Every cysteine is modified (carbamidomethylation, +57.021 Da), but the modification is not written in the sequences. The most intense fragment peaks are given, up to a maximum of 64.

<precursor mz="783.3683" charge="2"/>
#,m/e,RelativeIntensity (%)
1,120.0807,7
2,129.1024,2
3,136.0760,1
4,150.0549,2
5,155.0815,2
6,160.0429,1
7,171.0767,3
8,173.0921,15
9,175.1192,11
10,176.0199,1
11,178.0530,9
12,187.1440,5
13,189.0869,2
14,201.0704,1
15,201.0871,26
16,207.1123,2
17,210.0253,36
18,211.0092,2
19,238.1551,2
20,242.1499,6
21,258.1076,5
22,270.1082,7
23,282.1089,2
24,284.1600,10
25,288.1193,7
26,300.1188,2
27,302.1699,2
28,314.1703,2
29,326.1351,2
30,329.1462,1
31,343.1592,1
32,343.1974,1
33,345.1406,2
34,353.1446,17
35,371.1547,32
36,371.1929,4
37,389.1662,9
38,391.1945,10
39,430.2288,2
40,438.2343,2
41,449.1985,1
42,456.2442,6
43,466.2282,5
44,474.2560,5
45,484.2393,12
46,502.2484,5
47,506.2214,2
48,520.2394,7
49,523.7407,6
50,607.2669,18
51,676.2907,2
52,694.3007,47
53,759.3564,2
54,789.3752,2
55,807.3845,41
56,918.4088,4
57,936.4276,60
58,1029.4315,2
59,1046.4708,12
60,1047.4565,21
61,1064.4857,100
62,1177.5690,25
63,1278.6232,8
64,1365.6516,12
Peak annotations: 171.0767 is int(ST-H2O), 173.0921 is a2, 175.1192 is y1, 189.0869 is int(ST), 201.0871 is b2, 242.1499 is int(IQ), 258.1076 is int(QE), 270.1082 is b3-H2O, 284.1600 is int(STI-H2O), 288.1193 is b3, 302.1699 is int(STI), 343.1974 is int(TIQ), 371.1547 is b4-H2O, 371.1929 is int(IQE), 389.1662 is b4, 391.1945 is y3, 430.2288 is int(STIQ), 474.2560 is a5, 484.2393 is b5-H2O, 502.2484 is b5, 520.2394 is y4, 523.7407 is y9-H2O++, 607.2669 is y5, 676.2907 is y6-H2O, 694.3007 is y6, 759.3564 is b7, 789.3752 is y7-H2O, 807.3845 is y7, 918.4088 is y8-H2O, 936.4276 is y8, 1046.4708 is y9-H2O, 1047.4565 is y9-NH3, 1064.4857 is y9, 1177.5690 is y10, 1278.6232 is y11, 1365.6516 is y12
What it could be:
- AESTIQELSSESER, secure, 99%
Mods: none
Error: +0.2 ppm
Matched intensity: 82%
Bonds covered: 11 of 13
Residues whose order the peaks leave open: A1-E2, S12-E13

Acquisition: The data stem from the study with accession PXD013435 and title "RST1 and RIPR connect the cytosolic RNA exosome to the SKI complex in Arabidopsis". Biological source: Arabidopsis thaliana. Recorded for this sample: strain: Col-0; material: flower buds. The sample was digested using trypsin. Measured on Q Exactive.